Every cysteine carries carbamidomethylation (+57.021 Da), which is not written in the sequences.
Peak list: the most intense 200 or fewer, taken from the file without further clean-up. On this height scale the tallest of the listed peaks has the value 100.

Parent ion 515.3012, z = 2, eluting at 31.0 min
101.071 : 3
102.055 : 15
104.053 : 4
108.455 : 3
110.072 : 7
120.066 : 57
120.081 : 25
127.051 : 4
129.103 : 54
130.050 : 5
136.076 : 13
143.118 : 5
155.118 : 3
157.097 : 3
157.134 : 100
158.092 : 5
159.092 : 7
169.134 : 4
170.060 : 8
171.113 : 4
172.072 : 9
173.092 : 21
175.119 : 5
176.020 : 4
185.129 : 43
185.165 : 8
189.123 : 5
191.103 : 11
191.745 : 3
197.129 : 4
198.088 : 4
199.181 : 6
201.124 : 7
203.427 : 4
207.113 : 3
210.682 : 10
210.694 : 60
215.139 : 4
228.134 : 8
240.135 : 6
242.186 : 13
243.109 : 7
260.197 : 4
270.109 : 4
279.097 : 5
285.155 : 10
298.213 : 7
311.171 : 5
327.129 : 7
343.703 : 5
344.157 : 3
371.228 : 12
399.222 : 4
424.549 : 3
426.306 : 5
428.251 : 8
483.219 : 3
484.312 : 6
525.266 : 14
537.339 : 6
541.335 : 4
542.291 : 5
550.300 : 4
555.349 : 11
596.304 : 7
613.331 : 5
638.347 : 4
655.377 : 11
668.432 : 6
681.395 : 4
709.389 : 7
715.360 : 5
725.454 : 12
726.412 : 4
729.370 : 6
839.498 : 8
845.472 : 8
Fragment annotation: 102.055: y1-H2O, 120.066: y1, 157.134: a2, 173.092: y2-H2O, 185.129: b2, 191.103: y2, 243.109: int GNA, 285.155: int IGN, 298.213: b3, 344.157: y4-H2O, 371.228: int LKE, 426.306: b4, 428.251: int KEIG, 484.312: int LLKE, 537.339: b5-H2O, 555.349: b5, 668.432: b6, 715.360: y7-NH3, 725.454: b7, 839.498: b8, 845.472: y8
Match: ALLKEIGNAT 0.99
Calculated mass: 1028.5866 Da; Mass error: +1.2 ppm; Intensity explained: 45%; Cleavages seen: 8 of 9; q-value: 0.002; Precursor neutral mass: 1028.588 Da; Cleavage: one end was not made by the enzyme; Stretches of unproven order: A1-L2

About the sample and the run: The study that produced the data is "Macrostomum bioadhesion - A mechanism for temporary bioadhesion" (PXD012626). This one is from Macrostomum lignano. Conditions of this sample: strain: DV1. The digest was prepared with trypsin. Which instrument and fragmentation? Q Exactive and HCD.